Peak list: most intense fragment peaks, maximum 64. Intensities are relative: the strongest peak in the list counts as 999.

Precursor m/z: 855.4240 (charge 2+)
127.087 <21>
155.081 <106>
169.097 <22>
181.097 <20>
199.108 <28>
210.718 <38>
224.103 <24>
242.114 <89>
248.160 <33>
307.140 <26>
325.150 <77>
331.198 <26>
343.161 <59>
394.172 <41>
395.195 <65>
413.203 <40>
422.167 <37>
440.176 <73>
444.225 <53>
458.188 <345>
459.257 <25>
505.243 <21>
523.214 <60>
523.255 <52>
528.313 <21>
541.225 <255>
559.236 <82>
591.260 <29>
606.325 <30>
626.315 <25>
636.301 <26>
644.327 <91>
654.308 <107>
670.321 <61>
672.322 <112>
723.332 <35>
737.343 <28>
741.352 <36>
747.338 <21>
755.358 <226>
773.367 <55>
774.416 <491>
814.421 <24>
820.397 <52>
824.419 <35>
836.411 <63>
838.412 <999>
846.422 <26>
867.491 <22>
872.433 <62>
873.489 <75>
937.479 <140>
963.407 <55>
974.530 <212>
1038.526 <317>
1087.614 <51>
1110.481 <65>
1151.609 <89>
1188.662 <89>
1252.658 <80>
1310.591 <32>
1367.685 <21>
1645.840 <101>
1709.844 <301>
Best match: PGSTDTITVPAFQM[Oxidation]TK, 0.99
Modifications: oxidation on M14; Molecular formula: C74H120N18O26S; Calculated mass: 1708.8342 Da; Mass error: -0.4 ppm; Explained intensity: 85%; Bond coverage: 13 of 15; Source protein: Uncharacterized protein (NVIE_016740, A0A060HS03); Protein positions: 631-646; Organism: Nitrososphaera viennensis; Peptide ends: one end was not made by the enzyme; Order not fixed by the main ion series: P1-G2, T15-K16
Peaks accounted for:
| m/z | ion |
|---|---|
| 127.087 | a(2) |
| 155.081 | b(2) |
| 169.097 | internal PA |
| 224.103 | b(3)-H2O |
| 242.114 | b(3) |
| 248.160 | y(2) |
| 325.150 | b(4)-H2O |
| 331.198 | y(3)-CH4SO |
| 343.161 | b(4) |
| 395.195 | y(3) |
| 440.176 | b(5)-H2O |
| 444.225 | internal PAFQ |
| 458.188 | b(5) |
| 459.257 | y(4)-CH4SO |
| 505.243 | y(4)-H2O |
| 523.255 | y(4) |
| 541.225 | b(6)-H2O |
| 559.236 | b(6) |
| 591.260 | internal PAFQM[Oxidation] |
| 606.325 | y(5)-CH4SO |
| 644.327 | a(7) |
| 654.308 | b(7)-H2O |
| 670.321 | y(5) |
| 672.322 | b(7) |
| 741.352 | y(6) |
| 755.358 | b(8)-H2O |
| 773.367 | b(8) |
| 774.416 | y(7)-CH4SO |
| 820.397 | y(7)-H2O |
| 838.412 | y(7) |
| 846.422 | parent-H2O(2+) |
| 872.433 | b(9) |
| 937.479 | y(8) |
| 974.530 | y(9)-CH4SO |
| 1038.526 | y(9) |
| 1087.614 | y(10)-CH4SO |
| 1151.609 | y(10) |
| 1188.662 | y(11)-CH4SO |
| 1252.658 | y(11) |
| 1367.685 | y(12) |
| 1709.844 | parent |

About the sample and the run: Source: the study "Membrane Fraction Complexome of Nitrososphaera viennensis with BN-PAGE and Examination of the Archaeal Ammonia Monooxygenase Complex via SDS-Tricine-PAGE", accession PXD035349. The sample is from Nitrososphaera viennensis EN76. The sample: strain: EN76; material: membrane fraction; medium: freshwater medium with ammonium chloride and pyruvate; setting: continuous bioreactor culture; extract: n-dodecyl-beta-D-maltoside solubilised membrane proteins, gel bands. The protease used was trypsin. MS/MS acquired on Q Exactive HF. Fragment m/z values are singly charged equivalents where a charge could be assigned, and as recorded otherwise.